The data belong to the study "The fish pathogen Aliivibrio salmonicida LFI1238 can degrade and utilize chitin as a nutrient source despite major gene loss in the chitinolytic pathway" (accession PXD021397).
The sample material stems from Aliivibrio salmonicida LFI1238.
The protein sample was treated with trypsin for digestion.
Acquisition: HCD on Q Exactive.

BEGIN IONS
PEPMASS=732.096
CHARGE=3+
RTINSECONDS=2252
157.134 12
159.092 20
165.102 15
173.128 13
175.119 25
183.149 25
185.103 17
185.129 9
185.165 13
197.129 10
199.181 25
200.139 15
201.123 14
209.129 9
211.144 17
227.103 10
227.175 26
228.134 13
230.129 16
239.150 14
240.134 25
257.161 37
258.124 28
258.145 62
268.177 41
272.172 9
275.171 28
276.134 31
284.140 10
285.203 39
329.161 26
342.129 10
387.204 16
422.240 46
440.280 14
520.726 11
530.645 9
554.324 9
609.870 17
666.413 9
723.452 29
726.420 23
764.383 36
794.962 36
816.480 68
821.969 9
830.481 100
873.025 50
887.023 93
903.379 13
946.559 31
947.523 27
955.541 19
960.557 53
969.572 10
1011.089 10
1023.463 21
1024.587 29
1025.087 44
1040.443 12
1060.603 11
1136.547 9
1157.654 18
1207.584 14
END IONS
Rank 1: KRPLIDRLPELEQAIFQK
Certainty: 0.99
Modified residues: none; Calculated mass: 2193.2634 Da; Explained intensity: 57%; Bond coverage: 10 of 17; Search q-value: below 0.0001; Protein match: Glycine--tRNA ligase beta subunit (glyS, B6EGT3); Position in protein: 338-355; Protein's organism: Aliivibrio salmonicida; Observed mass: 2193.266 Da; Order taken from the database: K1-R2, P3-D6, L8-E10, E12-Q13
What each peak is: y2 = 275.171; y3 = 422.240; y16^2+ = 955.541; b2 = 285.203; b6 = 723.452; b7^2+ = 440.280; b10^2+ = 609.870; b11^2+ = 666.413; b13^2+ = 794.962; b14^2+ = 830.481; b15^2+ = 887.023; b16^2+ = 960.557; b17^2+ = 1024.587; y2-H2O = 257.161; y2-NH3 = 258.145; y17-NH3^2+ = 1025.087; b2-NH3 = 268.177; b14-NH3^2+ = 821.969; p-NH3^3+ = 726.420; int AI-CO = 157.134; int PL-CO = 183.149; int AI = 185.129; int LI-CO = 199.181; int PL = 211.144; int PE = 227.103; int LI = 227.175; int FQ = 276.134
Further peaks fit a co-eluting peptide: SGETHYIDHPLMGMIIQVR (3+), giving y1 = 175.119; y7 = 816.480; b8 = 903.379; y8 = 947.523; b9 = 1040.443; y9 = 1060.603; y10 = 1157.654